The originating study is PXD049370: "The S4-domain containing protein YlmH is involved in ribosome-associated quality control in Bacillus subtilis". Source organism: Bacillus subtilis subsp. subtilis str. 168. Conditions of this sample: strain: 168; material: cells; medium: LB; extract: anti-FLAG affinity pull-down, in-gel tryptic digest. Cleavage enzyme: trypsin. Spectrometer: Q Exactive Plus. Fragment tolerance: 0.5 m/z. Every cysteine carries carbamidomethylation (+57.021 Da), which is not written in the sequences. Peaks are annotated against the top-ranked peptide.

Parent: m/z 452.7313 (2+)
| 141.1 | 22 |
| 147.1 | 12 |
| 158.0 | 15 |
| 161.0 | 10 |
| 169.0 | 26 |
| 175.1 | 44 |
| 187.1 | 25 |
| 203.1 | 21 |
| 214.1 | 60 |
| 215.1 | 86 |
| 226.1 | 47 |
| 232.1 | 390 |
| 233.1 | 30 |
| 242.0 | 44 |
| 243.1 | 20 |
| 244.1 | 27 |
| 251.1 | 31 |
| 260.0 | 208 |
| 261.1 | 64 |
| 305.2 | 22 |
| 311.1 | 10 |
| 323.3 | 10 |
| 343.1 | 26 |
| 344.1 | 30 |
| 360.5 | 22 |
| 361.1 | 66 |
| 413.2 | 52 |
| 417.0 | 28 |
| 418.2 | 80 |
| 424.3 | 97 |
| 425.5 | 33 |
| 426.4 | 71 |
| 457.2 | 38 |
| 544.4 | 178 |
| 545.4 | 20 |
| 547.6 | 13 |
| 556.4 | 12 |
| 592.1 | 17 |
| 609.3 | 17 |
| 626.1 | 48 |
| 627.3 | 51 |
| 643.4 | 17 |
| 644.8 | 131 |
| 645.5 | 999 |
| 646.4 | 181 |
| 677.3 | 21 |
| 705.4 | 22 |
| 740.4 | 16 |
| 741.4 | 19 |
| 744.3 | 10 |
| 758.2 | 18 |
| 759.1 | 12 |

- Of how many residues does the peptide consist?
  Its length is 8 residues.

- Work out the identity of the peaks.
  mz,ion
232.1,a(2)
242.0,b(2)-H2O
244.1,y(2)-NH3
260.0,b(2)
361.1,b(3)
457.2,y(4)
544.4,y(5)
645.5,y(6)
646.4,y(6) 13C

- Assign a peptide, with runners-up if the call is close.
  CVTSPVNK [99%]

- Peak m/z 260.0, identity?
  m/z 260.0 is b(2): the first 2 residues (CV), charge 1+.